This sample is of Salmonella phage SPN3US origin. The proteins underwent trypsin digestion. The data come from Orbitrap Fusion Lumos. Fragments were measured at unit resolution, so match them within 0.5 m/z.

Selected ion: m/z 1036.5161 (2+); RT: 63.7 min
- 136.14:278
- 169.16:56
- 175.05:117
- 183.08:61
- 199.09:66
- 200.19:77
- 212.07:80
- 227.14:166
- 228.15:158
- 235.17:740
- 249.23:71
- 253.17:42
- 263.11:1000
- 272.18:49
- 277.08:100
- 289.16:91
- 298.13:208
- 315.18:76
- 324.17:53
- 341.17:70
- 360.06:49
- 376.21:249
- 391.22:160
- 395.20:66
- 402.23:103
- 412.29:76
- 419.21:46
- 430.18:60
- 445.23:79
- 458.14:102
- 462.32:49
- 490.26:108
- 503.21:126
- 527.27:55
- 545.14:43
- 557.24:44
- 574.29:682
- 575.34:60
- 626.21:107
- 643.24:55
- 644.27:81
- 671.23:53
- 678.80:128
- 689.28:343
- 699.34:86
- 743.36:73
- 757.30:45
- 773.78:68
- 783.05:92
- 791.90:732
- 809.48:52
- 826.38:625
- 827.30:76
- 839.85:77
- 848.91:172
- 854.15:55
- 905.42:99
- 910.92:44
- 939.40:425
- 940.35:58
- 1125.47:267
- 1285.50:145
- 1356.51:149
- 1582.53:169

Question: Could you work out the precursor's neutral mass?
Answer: From (m/z − 1.00728) × 2 we get 2071.018 Da.

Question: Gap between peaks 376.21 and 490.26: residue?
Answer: Gap of 114.05 observed, consistent with residue mass 114.04 for asparagine (N).

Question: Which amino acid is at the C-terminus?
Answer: Arginine, R.

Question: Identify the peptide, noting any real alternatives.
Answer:
* VYLNPEAC(+57.02)SVIHDATLNR, 99%

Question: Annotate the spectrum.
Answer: imm. Y 136.14, y1 175.05, a2 235.17, b2 263.11, y2-NH3 272.18, y2 289.16, b3 376.21, y3 402.23, a4 462.32, b4 490.26, y4 503.21, y5-NH3 557.24, y5 574.29, y5 iso1 575.34, y11++ 643.24, y6-H2O 671.23, y12++ 678.80, y6 689.28, b6-NH3 699.34, y13++ 743.36, y14-H2O++ 783.05, y14++ 791.90, y7 826.38, y7 iso1 827.30, y15-H2O++ 839.85, y15++ 848.91, y16++ 905.42, y8 939.40, y8 iso1 940.35, y10 1125.47, y11 1285.50, y12 1356.51, y14 1582.53